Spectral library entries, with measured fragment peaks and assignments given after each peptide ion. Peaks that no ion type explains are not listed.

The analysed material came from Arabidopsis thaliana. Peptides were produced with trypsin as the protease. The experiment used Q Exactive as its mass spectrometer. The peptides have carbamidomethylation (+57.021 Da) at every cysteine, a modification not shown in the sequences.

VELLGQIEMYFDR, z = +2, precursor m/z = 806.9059
[120.081, 0.28] Imm-F
[136.076, 0.18] Imm-Y
[175.120, 0.41] y1
[186.087, 0.04] GQ internal
[199.181, 0.29] LL-CO internal
[201.124, 0.47] a2
[215.139, 0.08] EL-CO internal
[227.175, 0.19] LL internal
[229.119, 1.00] b2
[243.133, 0.10] EL internal
[299.173, 0.06] LGQ internal
[342.204, 0.27] b3
[437.214, 0.04] y3
[600.282, 0.07] y4
[731.319, 0.18] y5
[860.361, 0.21] y6
[973.445, 0.17] y7
[1101.516, 0.04] y8
[1158.528, 0.56] y9
[1271.611, 0.19] y10
Confidence: near certain

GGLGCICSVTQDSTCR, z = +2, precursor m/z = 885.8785
[133.043, 0.08] Imm-C(cam)
[175.119, 0.26] y1
[218.059, 0.15] GC internal
[228.134, 0.20] b3
[246.128, 0.14] CI-CO internal
[274.121, 0.05] CI internal
[285.155, 0.08] b4
[331.143, 0.09] LGC internal
[417.189, 0.12] a5
[445.187, 0.11] b5
[523.229, 0.49] y4
[638.255, 0.18] y5
[766.312, 0.13] y6
[867.362, 0.74] y7
[966.429, 0.25] y8
[1053.459, 0.54] y9
[1213.493, 1.00] y10
[1326.584, 0.28] y11
[1543.619, 0.07] y13
Confidence: near certain